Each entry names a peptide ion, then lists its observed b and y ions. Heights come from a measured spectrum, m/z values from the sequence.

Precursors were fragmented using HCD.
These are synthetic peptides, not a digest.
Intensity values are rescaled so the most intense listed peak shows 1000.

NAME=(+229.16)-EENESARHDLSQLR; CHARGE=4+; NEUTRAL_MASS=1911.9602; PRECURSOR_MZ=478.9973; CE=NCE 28
• 175.119=115 y1
• 288.203=77 y2
• 359.213=115 b1
• 394.883=115 y10³⁺
• 416.262=192 y3
• 433.204=500 b9³⁺
• 437.897=38 y11³⁺
• 470.899=154 b10³⁺
• 488.255=308 b2
• 499.909=77 b11³⁺
• 503.294=808 y4
• 512.786=38 y8²⁺
• 523.259=77 b7²⁺
• 548.305=385 y9²⁺
• 591.821=1000 y10²⁺
• 602.298=385 b3
• 616.378=192 y5
• 649.302=385 b9²⁺
• 656.342=192 y11²⁺
• 705.844=77 b10²⁺
• 731.341=77 b4

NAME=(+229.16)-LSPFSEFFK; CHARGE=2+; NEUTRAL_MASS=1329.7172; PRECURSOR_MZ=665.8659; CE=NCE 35
• 147.113=580 y1
• 294.181=770 y2
• 343.254=230 b1
• 430.286=340 b2
• 441.250=280 y3
• 527.339=10 b3
• 570.292=40 y4
• 674.407=270 b4
• 761.440=230 b5
• 890.482=1000 b6
• 901.445=40 y7
• 988.477=40 y8
• 1037.551=450 b7
• 1184.619=100 b8

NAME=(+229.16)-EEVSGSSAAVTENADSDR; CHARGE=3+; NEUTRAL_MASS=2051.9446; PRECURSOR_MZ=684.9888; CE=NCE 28
• 175.119=98 y1
• 377.178=152 y3
• 454.191=185 y8²⁺
• 492.205=130 y4
• 503.725=76 y9²⁺
• 563.242=141 y5
• 587.324=174 b3
• 677.285=402 y6
• 806.328=467 y7
• 818.409=120 b6
• 905.441=98 b7
• 907.375=1000 y8
• 976.478=228 b8
• 1006.444=402 y9
• 1047.516=413 b9
• 1077.481=239 y10
• 1146.584=152 b10

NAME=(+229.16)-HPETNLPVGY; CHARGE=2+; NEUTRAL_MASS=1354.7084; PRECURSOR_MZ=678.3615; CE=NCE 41
• 182.081=90 y1
• 239.103=70 y2
• 338.171=40 y3
• 367.229=1000 b1
• 404.711=290 b5²⁺
• 435.224=70 y4
• 461.253=80 b6²⁺
• 464.282=20 b2
• 593.324=170 b3
• 694.372=110 b4
• 763.398=20 y7
• 808.415=570 b5
• 921.499=120 b6